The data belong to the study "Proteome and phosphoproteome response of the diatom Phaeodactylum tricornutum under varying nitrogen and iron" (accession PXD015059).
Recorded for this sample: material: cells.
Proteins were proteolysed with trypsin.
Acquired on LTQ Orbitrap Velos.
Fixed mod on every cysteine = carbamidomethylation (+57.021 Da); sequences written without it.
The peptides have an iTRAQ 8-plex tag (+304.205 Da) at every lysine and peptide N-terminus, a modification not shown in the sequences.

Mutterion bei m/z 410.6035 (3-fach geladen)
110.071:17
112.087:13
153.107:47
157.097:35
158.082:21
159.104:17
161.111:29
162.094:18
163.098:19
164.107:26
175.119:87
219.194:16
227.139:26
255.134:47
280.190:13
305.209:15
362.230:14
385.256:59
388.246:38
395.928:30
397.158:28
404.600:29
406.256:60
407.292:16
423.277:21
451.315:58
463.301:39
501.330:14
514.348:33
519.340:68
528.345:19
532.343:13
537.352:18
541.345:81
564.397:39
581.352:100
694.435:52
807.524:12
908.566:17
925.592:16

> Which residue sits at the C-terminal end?
Residue: arginine (R).

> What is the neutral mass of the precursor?
M = (m/z − 1.00728) × 3 = 1228.789 Da.

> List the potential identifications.
TLLGRPIR
Probability correct: 0.98

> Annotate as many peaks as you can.
y1 175.12, y3 385.26, b1 406.26, b2 519.34, b5 2+ 423.28, b7 2+ 528.35, y5-NH3 581.35, y6-NH3 694.44, y7-NH3 807.52, b2-H2O 501.33, b6-NH3 925.59, b6-NH3 2+ 463.30, precursor-H2O 3+ 404.60, immonium R-NH3 112.09, cleaved tag 305.21

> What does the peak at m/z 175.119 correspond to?
Assignment for m/z 175.119: y1, i.e. the last residue (R), charge 1+.

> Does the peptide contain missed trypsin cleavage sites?
Missed cleavages: none.

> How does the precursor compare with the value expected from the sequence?
The calculated value is m/z 410.6047, and the resulting error is -2.9 ppm.

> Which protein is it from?
RRM domain-containing protein (PHATRDRAFT_49387, B7GAF3), residues 318 to 325.